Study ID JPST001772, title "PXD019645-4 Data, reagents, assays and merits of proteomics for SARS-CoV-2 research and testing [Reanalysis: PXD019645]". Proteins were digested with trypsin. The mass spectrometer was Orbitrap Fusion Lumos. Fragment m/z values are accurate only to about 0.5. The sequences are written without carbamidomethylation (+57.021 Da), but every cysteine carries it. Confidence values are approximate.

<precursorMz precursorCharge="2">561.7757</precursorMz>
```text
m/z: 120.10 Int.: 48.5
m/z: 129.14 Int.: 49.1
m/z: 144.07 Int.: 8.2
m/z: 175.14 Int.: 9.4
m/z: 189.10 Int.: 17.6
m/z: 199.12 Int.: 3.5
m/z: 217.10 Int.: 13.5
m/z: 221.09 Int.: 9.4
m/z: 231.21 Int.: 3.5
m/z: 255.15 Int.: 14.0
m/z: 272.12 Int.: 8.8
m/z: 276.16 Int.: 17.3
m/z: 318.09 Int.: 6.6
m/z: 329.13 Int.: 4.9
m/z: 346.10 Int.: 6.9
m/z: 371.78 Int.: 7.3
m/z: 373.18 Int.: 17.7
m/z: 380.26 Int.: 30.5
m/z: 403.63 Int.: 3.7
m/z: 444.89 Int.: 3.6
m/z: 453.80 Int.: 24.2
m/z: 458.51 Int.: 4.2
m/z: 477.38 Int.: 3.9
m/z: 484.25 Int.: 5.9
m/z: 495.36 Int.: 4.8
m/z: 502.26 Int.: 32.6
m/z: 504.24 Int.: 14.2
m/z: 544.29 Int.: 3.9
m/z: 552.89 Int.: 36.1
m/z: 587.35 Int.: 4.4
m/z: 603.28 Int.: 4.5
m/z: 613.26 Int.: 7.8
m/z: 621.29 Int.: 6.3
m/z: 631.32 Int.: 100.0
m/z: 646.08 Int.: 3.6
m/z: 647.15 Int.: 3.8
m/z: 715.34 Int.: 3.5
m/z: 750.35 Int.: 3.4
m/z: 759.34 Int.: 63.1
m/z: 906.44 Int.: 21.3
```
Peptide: DTFKEETPR
Certainty: 0.99
Chemical formula: C48H75N13O18
Calculated mass: 1121.5353 Da
Error: +1.4 ppm
Explained intensity: 78%
Cleavages seen: 8 of 8
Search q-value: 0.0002
Neutral mass: 1121.537 Da
Order taken from the database: none
Annotation:
```text
m/z: 120.10 Int.: 48.5 <immonium F>
m/z: 129.14 Int.: 49.1 <?>
m/z: 144.07 Int.: 8.2 <?>
m/z: 175.14 Int.: 9.4 <y1>
m/z: 189.10 Int.: 17.6 <a2>
m/z: 199.12 Int.: 3.5 <b2-18>
m/z: 217.10 Int.: 13.5 <b2>
m/z: 221.09 Int.: 9.4 <?>
m/z: 231.21 Int.: 3.5 <?>
m/z: 255.15 Int.: 14.0 <y2-17>
m/z: 272.12 Int.: 8.8 <y2>
m/z: 276.16 Int.: 17.3 <?>
m/z: 318.09 Int.: 6.6 <?>
m/z: 329.13 Int.: 4.9 <?>
m/z: 346.10 Int.: 6.9 <b3-18>
m/z: 371.78 Int.: 7.3 <?>
m/z: 373.18 Int.: 17.7 <y3>
m/z: 380.26 Int.: 30.5 <y6^2>
m/z: 403.63 Int.: 3.7 <?>
m/z: 444.89 Int.: 3.6 <?>
m/z: 453.80 Int.: 24.2 <y7^2>
m/z: 458.51 Int.: 4.2 <?>
m/z: 477.38 Int.: 3.9 <?>
m/z: 484.25 Int.: 5.9 <y4-18>
m/z: 495.36 Int.: 4.8 <y8-18^2>
m/z: 502.26 Int.: 32.6 <y4>
m/z: 504.24 Int.: 14.2 <y8^2>
m/z: 544.29 Int.: 3.9 <?>
m/z: 552.89 Int.: 36.1 <parent-18^2>
m/z: 587.35 Int.: 4.4 <?>
m/z: 603.28 Int.: 4.5 <b5-18>
m/z: 613.26 Int.: 7.8 <y5-18>
m/z: 621.29 Int.: 6.3 <b5>
m/z: 631.32 Int.: 100.0 <y5>
m/z: 646.08 Int.: 3.6 <?>
m/z: 647.15 Int.: 3.8 <?>
m/z: 715.34 Int.: 3.5 <?>
m/z: 750.35 Int.: 3.4 <b6>
m/z: 759.34 Int.: 63.1 <y6>
m/z: 906.44 Int.: 21.3 <y7>
```